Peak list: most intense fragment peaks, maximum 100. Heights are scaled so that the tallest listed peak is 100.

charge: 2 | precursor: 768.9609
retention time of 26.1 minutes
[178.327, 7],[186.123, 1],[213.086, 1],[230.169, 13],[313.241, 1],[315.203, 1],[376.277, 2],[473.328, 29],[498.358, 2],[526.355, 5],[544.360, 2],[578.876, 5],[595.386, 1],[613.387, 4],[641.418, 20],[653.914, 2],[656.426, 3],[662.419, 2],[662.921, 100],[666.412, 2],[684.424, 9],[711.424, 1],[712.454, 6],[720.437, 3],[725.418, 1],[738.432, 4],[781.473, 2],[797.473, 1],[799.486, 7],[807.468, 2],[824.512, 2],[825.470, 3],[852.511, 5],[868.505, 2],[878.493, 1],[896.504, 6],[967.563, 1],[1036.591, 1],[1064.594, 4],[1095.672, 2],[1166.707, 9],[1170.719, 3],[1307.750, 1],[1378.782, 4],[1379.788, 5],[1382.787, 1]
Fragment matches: 376.277 y1 +K[TMT6plex], 473.328 y2 +P, 544.360 y3 +A, 641.418 y4 +P, 712.454 y5 +A, 799.486 y6 +S, 578.876 y7^2+ +K[TMT6plex], 662.921 y9^2+ +PA, 720.437 y10^2+ +D, 213.086 b2 +PD, 738.432 b5 +PAK[TMT6plex], 825.470 b6 +S, 896.504 b7 +A, 1064.594 b9 +PA, 526.355 y3-H2O, 781.473 y6-H2O, 653.914 y9-H2O^2+, 711.424 y10-H2O^2+, 878.493 b7-H2O, 797.473 a6, 868.505 a7, 613.387 int. PAK[TMT6plex]S, 684.424 int. PAK[TMT6plex]SA, 230.169 cleaved tag
Leading candidate: PDPAK[TMT6plex]SAPAPK[TMT6plex] - 0.99
Modified residues: a TMT 6/10/11-plex tag on K5 and a TMT 6/10/11-plex tag on K11
Formula: C64[13C]8H119N15[15N]2O19
Precursor mass error: -0.3 ppm
Matched intensity: 81%
Bond coverage: 9 of 10
Observed mass: 1535.907 Da
Order not shown by the fragments: P3-A4

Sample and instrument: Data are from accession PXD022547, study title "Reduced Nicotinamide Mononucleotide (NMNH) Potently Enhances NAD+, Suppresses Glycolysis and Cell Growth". Source species: Homo sapiens. Sample conditions: material: cultured cells. Protease for the digest: trypsin. Peptides were fragmented with HCD and the spectra were recorded on Orbitrap Fusion Lumos.